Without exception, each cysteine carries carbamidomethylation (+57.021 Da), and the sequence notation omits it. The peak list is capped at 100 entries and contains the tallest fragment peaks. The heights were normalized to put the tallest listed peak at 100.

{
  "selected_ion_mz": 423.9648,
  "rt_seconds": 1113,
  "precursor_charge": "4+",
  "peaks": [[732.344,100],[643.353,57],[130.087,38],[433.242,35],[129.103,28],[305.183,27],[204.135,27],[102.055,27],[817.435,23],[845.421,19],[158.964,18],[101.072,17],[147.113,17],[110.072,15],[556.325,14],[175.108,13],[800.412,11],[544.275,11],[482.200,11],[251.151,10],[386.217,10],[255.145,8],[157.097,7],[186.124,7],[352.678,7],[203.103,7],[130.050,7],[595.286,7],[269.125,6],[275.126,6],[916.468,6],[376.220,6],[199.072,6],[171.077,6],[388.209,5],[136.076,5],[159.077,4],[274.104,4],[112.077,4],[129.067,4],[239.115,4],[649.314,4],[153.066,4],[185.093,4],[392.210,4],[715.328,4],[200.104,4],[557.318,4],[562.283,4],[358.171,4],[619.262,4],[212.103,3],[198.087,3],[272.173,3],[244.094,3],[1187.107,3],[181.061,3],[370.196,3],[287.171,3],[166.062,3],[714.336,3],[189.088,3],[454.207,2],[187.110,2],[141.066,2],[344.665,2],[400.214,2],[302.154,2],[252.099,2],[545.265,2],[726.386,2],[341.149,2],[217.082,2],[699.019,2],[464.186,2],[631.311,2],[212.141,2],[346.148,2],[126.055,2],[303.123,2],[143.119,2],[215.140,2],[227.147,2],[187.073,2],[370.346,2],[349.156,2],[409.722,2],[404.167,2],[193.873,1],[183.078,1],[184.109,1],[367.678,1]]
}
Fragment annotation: 147.113 is y1 +K; 204.135 is y2 +G; 305.183 is y3 +T; 376.220 is y4 +A; 433.242 is y5 +G; 562.283 is y6 +E; 649.314 is y7 +S; 251.151 is b2 +IH; 388.209 is b3 +H; 302.154 is b5^2 +TN; 732.344 is b6 +E; 845.421 is b7 +I; 916.468 is b8 +A; 129.103 is y1-H2O; 130.087 is y1-NH3; 186.124 is y2-H2O; 187.110 is y2-NH3; 287.171 is y3-H2O; 544.275 is y6-H2O; 631.311 is y7-H2O; 370.196 is b3-H2O; 714.336 is b6-H2O; 817.435 is a7; 129.067 is internal-GA; 141.066 is internal-TG-H2O; 159.077 is internal-TG; 187.073 is internal-EG; 189.088 is internal-SE-CO; 199.072 is internal-SE-H2O; 200.104 is internal-AQ; 217.082 is internal-SE; 239.115 is internal-HT; 244.094 is internal-NE; 274.104 is internal-SEG; 275.126 is internal-HH; 482.200 is internal-HTNE; 101.072 is imm(Q); 102.055 is imm(E); 110.072 is imm(H)
First choice: IHHTNEIAQSEGATGK
Confidence: very high
Competing matches: none in contention
Monoisotopic mass: 1691.8227 Da | Error: +4.4 ppm

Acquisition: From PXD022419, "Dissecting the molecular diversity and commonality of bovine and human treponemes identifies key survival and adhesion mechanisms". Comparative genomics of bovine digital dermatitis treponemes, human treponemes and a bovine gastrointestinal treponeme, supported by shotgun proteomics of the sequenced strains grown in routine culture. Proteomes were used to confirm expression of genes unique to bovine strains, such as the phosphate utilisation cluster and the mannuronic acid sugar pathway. The sample: organism: Treponema sp. T19; material: cell pellet. Proteins were proteolysed with trypsin. Spectrometer: Q Exactive.